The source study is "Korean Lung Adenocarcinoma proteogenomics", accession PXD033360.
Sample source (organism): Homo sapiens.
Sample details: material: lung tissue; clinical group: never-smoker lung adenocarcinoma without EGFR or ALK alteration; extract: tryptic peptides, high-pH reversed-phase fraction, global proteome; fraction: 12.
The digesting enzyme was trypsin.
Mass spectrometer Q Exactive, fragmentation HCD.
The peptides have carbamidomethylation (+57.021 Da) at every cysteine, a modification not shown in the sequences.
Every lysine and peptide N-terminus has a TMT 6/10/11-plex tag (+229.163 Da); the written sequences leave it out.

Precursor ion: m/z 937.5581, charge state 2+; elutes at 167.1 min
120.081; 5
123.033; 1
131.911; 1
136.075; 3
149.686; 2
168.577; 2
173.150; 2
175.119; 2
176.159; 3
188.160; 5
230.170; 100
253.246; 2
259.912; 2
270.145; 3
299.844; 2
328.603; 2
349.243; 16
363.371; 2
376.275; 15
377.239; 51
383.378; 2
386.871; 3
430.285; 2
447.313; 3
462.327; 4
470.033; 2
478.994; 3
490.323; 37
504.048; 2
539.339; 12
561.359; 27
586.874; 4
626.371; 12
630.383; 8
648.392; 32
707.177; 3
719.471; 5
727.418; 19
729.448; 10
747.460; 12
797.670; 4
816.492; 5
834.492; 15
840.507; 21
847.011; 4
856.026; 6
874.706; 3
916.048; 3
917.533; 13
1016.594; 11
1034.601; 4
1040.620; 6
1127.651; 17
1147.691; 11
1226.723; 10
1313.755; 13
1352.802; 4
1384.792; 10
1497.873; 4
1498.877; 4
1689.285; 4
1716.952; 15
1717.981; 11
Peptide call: FLASVSTVLTSKY
Estimated probability: 0.99
Mods: only the fixed ones; Calculated monoisotopic mass: 1873.0966 Da; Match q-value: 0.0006; Protein match: Hemoglobin subunit alpha (HBA1, P69905); Protein positions: 129-141; Observed mass: 1873.102 Da; Specificity: one end was not made by the enzyme; Order taken from the database: T7-V8
What each peak is:
- 539.339: y2
- 626.371: y3
- 727.418: y4
- 840.507: y5
- 1040.620: y7
- 1127.651: y8
- 1226.723: y9
- 1313.755: y10
- 1384.792: y11
- 1497.873: y12
- 377.239: b1
- 490.323: b2
- 561.359: b3
- 648.392: b4
- 747.460: b5
- 834.492: b6
- 1034.601: b8
- 1147.691: b9
- 847.011: b12(2+)
- 630.383: b4-H2O
- 729.448: b5-H2O
- 917.533: b7-H2O
- 1016.594: b8-H2O
- 349.243: a1
- 462.327: a2
- 120.081: imm. F
- 136.075: imm. Y
- 230.170: intact tag
- 1498.877: y12 iso1